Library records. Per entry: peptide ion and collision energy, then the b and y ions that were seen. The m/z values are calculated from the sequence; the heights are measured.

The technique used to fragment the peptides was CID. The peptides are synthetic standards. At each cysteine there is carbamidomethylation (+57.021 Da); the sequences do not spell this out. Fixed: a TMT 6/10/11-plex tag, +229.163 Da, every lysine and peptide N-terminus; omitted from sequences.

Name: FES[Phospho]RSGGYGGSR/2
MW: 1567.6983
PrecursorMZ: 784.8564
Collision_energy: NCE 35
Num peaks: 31
262.151 40 y2
298.643 20 y6^2
319.172 70 y3
370.670 10 y8^2
376.194 160 y4
377.239 210 b1
448.720 20 y9^2
487.221 20 b6^2
506.281 999 b2
515.731 40 b7^2
532.219 30 y10^2
539.257 110 y5
596.279 310 y6
597.263 110 b8^2
625.774 20 b9^2
653.300 210 y7
654.285 100 b10^2
673.280 140 b3
697.801 140 b11^2
740.332 460 y8
829.381 80 b4
896.433 310 y9
916.413 50 b5
973.434 40 b6
1030.456 30 b7
1063.432 549 y10
1192.474 70 y11
1193.519 110 b8
1250.540 30 b9
1307.562 20 b10
1394.594 120 b11

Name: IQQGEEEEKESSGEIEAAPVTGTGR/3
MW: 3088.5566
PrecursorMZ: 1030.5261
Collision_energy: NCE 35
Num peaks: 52
333.188 27 y3
343.254 135 b1
344.193 27 y7^2
379.711 13 y8^2
390.210 67 y4
415.230 27 y9^2
471.313 162 b2
491.257 108 y5
536.293 13 y11^2
590.326 40 y6
599.371 162 b3
629.325 27 y13^2
656.393 54 b4
672.841 13 y14^2
687.378 675 y7
716.357 135 y15^2
758.416 324 y8
765.414 243 b9^2
785.435 283 b5
829.453 729 y9
873.452 203 b11^2
914.478 230 b6
916.968 203 b12^2
945.478 446 b13^2
958.495 351 y10
959.508 797 y17^2
1010.000 999 b14^2
1024.029 40 y18^2
1043.521 189 b7
1066.542 486 b15^2
1071.579 351 y11
1088.550 297 y19^2
1131.063 702 b16^2
1153.072 162 y20^2
1166.581 932 b17^2
1172.563 216 b8
1200.622 67 y12
1202.100 999 b18^2
1217.593 81 y21^2
1246.104 432 y22^2
1250.626 81 b19^2
1257.643 230 y13
1300.161 270 b20^2
1310.133 108 y23^2
1344.675 162 y14
1350.684 81 b21^2
1374.162 297 y24^2
1379.195 108 b22^2
1429.719 54 b23^2
1431.707 594 y15
1458.230 405 b24^2
1560.750 95 y16

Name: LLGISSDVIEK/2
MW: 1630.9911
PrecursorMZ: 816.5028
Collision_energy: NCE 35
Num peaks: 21
343.254 579 b1
376.276 669 y1
456.338 519 b2
505.318 490 y2
513.360 689 b3
618.402 390 y3
626.444 679 b4
645.379 10 y10^2
713.476 320 b5
717.471 999 y4
800.508 100 b6
832.498 170 y5
915.535 889 b7
919.530 310 y6
1006.562 929 y7
1014.603 310 b8
1119.646 210 y8
1127.687 290 b9
1176.667 769 y9
1256.730 430 b10
1289.751 599 y10